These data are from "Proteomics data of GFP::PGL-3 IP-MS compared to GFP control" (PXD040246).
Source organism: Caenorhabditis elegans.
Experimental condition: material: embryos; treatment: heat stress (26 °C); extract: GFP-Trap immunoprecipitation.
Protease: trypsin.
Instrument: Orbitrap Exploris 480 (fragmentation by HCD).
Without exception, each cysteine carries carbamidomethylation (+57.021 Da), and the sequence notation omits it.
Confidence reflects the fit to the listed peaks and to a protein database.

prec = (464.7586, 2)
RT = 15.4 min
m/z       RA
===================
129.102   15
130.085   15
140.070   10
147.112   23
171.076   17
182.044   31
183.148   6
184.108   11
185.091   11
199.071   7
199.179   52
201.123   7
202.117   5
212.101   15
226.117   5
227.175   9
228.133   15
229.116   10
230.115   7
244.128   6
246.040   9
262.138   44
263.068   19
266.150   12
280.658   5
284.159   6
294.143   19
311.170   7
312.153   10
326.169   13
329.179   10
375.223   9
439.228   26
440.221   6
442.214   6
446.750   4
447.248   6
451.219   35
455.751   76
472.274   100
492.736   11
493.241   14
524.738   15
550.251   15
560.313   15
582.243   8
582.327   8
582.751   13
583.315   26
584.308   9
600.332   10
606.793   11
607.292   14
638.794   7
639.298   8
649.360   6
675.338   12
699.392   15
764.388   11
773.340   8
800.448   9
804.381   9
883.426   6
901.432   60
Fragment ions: y4+ 472.274 | prec-H2O++ 455.751 | y2+ 262.138 | b4-H2O+ 439.228 | y1+ 147.112 | VQ internal 228.133 | y1-NH3+ 130.085 | y1-H2O+ 129.102 | b2-H2O+ 212.101 | PLD internal 326.169 | b7-H2O+ 764.388 | b3-NH3+ 312.153 | LD internal 229.116 | b3+ 329.179 | y5+ 600.332 | y3+ 375.223 | y7+ 800.448 | y5-H2O+ 582.327 | b3-H2O+ 311.170 | b2+ 230.115 | TV internal 201.123 | b6-H2O+ 649.360 | y2-H2O+ 244.128 | a2+ 202.117 | QP internal 226.117
Shortlist:
#1 QTVQPLDK	confident
Modifications: none
Error: +0.1 ppm
Matched intensity: 45%
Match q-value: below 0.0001
Organism: Caenorhabditis elegans